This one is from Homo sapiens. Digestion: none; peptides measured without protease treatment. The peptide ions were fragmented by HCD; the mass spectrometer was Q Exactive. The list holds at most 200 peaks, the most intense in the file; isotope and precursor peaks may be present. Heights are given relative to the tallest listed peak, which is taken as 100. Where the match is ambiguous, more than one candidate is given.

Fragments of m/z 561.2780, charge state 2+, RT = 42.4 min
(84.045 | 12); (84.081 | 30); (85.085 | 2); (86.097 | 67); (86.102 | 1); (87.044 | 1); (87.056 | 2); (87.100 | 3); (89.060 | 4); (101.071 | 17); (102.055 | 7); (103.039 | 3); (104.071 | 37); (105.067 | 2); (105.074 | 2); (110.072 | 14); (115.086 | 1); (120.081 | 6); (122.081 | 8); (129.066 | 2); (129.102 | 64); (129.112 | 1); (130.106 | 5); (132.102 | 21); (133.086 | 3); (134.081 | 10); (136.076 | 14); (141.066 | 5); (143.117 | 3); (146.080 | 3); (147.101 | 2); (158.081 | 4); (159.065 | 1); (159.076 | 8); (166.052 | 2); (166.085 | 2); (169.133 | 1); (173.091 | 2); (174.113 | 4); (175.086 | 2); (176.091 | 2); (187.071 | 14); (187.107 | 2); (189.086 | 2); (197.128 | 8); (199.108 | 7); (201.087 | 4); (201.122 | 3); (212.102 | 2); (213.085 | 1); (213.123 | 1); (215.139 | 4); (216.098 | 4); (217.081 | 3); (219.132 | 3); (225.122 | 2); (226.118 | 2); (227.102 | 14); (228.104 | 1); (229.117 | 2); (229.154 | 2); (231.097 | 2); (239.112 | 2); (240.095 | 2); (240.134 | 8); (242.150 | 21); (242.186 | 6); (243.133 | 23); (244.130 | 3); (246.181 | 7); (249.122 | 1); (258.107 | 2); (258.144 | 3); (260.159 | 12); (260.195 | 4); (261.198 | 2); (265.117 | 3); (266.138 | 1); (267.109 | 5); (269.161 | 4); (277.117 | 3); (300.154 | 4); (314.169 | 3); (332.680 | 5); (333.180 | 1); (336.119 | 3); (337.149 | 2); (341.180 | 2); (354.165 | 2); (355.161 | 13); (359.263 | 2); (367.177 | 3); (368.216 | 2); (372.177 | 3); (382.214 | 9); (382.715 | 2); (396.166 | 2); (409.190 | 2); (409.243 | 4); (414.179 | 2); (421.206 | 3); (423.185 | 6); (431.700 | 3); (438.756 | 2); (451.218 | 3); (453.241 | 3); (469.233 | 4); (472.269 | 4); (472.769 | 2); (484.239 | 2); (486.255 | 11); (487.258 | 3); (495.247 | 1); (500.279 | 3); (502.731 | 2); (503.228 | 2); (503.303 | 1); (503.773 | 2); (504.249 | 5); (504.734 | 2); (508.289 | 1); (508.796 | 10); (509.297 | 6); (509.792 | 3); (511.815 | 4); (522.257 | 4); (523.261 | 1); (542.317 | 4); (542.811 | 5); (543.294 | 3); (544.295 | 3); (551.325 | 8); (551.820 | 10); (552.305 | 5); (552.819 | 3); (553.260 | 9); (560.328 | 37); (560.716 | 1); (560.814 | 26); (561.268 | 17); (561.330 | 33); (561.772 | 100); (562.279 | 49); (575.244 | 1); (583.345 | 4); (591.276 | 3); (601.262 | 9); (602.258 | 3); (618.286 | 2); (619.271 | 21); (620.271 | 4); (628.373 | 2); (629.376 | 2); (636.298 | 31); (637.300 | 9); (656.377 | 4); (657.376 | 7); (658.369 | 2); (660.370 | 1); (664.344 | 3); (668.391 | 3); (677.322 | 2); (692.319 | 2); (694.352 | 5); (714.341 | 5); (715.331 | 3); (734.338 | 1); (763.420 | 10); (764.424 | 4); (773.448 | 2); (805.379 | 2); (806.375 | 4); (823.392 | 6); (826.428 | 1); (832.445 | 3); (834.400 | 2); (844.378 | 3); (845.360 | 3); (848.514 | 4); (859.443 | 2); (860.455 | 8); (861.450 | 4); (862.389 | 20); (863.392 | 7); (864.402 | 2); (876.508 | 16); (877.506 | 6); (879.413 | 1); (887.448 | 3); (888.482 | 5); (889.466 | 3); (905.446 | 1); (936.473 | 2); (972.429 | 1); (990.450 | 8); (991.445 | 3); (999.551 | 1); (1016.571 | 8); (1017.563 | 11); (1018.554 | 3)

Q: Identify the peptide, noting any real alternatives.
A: KEYTNPEQI (firm)

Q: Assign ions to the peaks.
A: 84.045: immonium E-H2O | 84.081: immonium K-NH3 | 85.085: immonium K-NH3 isotope | 86.097: immonium L/I | 87.056: immonium N | 101.071: immonium Q | 102.055: immonium E | 132.102: y1 | 136.076: immonium Y | 240.134: b2-H2O | 242.150: y2-H2O | 243.133: y2-NH3 | 258.144: b2 | 260.159: y2 | 337.149: PEQ-H2O internal | 355.161: PEQ internal | 367.177: b6++ | 372.177: y3-NH3 | 421.206: b3 | 423.185: b7-NH3++ | 431.700: b7++ | 469.233: y4-NH3 | 486.255: y4 | 487.258: y4 isotope | 504.249: b4-H2O | 522.257: b4 | 523.261: b4 isotope | 618.286: b5-H2O | 619.271: b5-NH3 | 620.271: b5-NH3 isotope | 636.298: b5 | 637.300: b5 isotope | 715.331: b6-H2O | 834.400: a7 | 844.378: b7-H2O | 845.360: b7-NH3 | 862.389: b7 | 863.392: b7 isotope | 864.402: b7 2nd isotope | 972.429: b8-H2O | 990.450: b8 | 991.445: b8 isotope
Likely co-fragmented peptide: GEIESKFNQA [z=2] - 187.071: b2 | 300.154: b3 | 694.352: y6 | 823.392: y7 | 936.473: y8